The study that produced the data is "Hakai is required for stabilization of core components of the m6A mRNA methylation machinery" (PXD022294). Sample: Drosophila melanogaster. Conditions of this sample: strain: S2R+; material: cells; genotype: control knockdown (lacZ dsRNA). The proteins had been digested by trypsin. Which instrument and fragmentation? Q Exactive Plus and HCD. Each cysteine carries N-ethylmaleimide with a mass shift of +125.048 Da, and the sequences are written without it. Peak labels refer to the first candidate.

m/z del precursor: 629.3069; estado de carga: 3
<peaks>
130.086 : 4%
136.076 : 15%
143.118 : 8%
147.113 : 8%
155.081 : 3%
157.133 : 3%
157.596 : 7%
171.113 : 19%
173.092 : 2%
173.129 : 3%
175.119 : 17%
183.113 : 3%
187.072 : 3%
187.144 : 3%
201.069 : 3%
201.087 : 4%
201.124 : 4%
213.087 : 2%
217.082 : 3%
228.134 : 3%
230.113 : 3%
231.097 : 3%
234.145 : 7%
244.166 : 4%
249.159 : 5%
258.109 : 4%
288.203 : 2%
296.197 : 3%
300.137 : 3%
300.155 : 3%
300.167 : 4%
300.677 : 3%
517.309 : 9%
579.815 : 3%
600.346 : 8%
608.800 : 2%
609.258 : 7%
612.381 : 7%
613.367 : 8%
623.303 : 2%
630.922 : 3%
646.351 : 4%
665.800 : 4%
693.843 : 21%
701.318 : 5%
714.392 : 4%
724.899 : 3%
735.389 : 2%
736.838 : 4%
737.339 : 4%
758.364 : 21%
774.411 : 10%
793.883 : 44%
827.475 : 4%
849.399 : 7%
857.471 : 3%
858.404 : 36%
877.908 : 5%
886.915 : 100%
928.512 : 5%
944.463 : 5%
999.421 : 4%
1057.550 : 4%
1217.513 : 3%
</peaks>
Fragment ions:
y1+	175.119
y2+	288.203
y4+	517.309
y5+	646.351
y6+	774.411
y9++	579.815
y10++	693.843
y11++	758.364
y12++	793.883
y13++	858.404
y14++	886.915
b2+	171.113
b3+	300.155
y13-H2O++	849.399
y14-H2O++	877.908
a2+	143.118
p-H2O+++	623.303
internal EA-CO	173.092
internal GE	187.072
internal EA	201.087
internal ET-H2O	213.087
internal TQ	230.113
internal ET	231.097
internal QE	258.109
Peptide call: LGEAECRLDQETQLR, probability 0.99
Modifications: only the fixed ones; Theoretical neutral mass: 1884.9000 Da; Matched intensity: 65%; Backbone bonds with an ion: 11 of 14; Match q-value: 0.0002; Order not fixed by the main ion series: R7-D9, T12-Q13